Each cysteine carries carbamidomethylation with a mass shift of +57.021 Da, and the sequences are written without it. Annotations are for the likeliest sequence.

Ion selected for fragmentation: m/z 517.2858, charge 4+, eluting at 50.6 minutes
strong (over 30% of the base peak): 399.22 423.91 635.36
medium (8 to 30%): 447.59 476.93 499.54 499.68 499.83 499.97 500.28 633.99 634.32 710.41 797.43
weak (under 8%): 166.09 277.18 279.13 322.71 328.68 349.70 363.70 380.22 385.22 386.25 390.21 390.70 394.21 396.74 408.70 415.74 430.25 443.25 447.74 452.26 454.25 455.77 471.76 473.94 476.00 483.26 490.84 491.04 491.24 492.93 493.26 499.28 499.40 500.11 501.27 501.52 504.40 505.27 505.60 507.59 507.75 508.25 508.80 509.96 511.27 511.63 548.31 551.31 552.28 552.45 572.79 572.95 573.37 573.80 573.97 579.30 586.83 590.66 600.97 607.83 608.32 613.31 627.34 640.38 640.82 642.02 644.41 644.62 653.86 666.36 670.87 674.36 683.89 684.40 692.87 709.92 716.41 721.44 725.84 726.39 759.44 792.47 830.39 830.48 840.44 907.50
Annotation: 551.31: y(9)^2+; 586.83: y(10)^2+ +A; 635.36: y(11)^2+ +P; 423.91: y(11)^3+; 670.87: y(12)^2+ +A; 447.59: y(12)^3+; 642.02: y(17)^3+; 613.31: b(6); 726.39: b(7) +L; 363.70: b(7)^2+; 797.43: b(8) +A; 399.22: b(8)^2+; 447.74: b(9)^2+ +P; 483.26: b(10)^2+ +A; 390.21: b(8)-H2O^2+; 390.70: b(8)-NH3^2+; 674.36: b(13)-H2O^2+
Proposed peptide: AAQRDALAPAFRPDAVRQL (90%)
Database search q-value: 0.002
Protein: Cytochrome P450 (CHLRE_08g384000v5, A0A2K3DI95)
Residues: 171-189
Observed mass: 2065.114 Da
Residues the ladder does not order: Q3-A6, F11-L19

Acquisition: In terms of species, the sample is from Chlamydomonas reinhardtii. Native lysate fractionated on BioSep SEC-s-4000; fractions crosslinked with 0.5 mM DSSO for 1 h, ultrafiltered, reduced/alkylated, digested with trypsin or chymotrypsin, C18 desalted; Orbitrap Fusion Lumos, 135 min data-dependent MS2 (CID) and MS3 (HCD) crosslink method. Sample conditions: run type: fraction series; strain: UTEX 90; material: whole-cell native extract; treatment: DSSO crosslinking (0.5 mM, 1 hour); extract: size exclusion chromatography fraction of native extract; fraction: SEC fraction 19. The proteins were cleaved with chymotrypsin. Fragmentation: CID; instrument: Orbitrap Fusion Lumos.